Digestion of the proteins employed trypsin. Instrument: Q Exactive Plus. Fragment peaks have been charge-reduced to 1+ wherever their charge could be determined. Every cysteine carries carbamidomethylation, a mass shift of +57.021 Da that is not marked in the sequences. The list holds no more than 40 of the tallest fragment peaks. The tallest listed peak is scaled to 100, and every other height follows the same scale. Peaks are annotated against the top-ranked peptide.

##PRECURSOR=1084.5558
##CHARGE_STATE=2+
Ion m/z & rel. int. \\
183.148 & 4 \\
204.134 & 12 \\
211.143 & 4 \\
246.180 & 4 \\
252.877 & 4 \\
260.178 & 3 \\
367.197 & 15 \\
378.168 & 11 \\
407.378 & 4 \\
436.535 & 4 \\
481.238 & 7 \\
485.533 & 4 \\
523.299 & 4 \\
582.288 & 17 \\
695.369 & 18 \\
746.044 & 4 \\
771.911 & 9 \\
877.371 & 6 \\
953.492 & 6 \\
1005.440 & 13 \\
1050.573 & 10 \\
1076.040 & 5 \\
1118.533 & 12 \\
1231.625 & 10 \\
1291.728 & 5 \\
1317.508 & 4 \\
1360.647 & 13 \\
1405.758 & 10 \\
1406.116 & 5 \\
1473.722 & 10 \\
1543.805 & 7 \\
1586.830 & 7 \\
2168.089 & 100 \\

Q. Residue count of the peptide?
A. 18 amino acid residues.

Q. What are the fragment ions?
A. 2168.089 p, 695.369 y_6, 582.288 y_5, 367.197 y_3, 1360.647 b_11, 1005.440 b_8, 1118.533 b_9, 204.134 y_2, 378.168 b_3, 1473.722 b_12, 1405.758 y_12, 1050.573 y_9, 1231.625 b_10, 771.911 y_13++, 481.238 y_4, 1586.830 b_13, 953.492 y_16++, 877.371 b_7, 1291.728 y_11, 1076.040 p-NH3++

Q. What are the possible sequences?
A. YVDFTHNQILEILTNYGK, very strong

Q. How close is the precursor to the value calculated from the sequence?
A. The m/z calculates to 1084.5548, so the error is +1.0 ppm.

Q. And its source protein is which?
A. alpha-L-fucosidase (BKM63_11305, A0A1J7C937), residues 214 to 231.

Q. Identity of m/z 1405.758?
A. The ion y_12 accounts for m/z 1405.758: the last 12 residues (NQILEILTNYGK), charge 1+.